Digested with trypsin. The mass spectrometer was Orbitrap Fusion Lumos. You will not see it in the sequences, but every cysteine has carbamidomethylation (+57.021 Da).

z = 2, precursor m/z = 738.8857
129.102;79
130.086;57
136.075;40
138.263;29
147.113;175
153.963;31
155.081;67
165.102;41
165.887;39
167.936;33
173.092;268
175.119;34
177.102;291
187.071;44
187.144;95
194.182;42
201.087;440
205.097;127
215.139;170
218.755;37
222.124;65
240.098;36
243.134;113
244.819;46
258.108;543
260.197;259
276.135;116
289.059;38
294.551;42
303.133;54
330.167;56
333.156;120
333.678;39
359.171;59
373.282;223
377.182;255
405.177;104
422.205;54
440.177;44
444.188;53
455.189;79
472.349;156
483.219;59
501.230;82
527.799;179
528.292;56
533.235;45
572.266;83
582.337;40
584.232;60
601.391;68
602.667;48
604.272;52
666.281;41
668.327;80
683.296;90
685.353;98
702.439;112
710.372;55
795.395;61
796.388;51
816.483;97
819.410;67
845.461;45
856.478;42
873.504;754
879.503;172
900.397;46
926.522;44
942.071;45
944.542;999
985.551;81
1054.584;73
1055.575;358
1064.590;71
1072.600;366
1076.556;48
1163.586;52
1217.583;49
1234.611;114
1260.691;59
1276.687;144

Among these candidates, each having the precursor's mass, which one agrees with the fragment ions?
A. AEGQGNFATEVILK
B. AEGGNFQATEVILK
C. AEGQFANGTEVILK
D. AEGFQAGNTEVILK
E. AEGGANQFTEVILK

Selected: D, AEGFQAGNTEVILK. b and y ions matched to peaks: 10 for A, 10 for B, 14 for C, 17 for D and 10 for E.

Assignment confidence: 99%
What each peak is:
y1 147.113
y2 260.197
y3 373.282
y4 472.349
y5 601.391
y6 702.439
y7 816.483
y8 873.504
y9 944.542
y10 1072.600
y12 1276.687
b2 201.087
b3 258.108
b4 405.177
b5 533.235
b6 604.272
b12 1217.583
y1-H2O 129.102
y1-NH3 130.086
y8-NH3 856.478
y9-H2O 926.522
y10-H2O 1054.584
y10-NH3 1055.575
y10-H2O²⁺ 527.799
y10-NH3²⁺ 528.292
b3-H2O 240.098
a2 173.092
a4 377.182
internal-GF-CO 177.102
internal-EG 187.071
internal-GF 205.097
internal-FQ 276.135
internal-TEV 330.167
internal-GFQ 333.156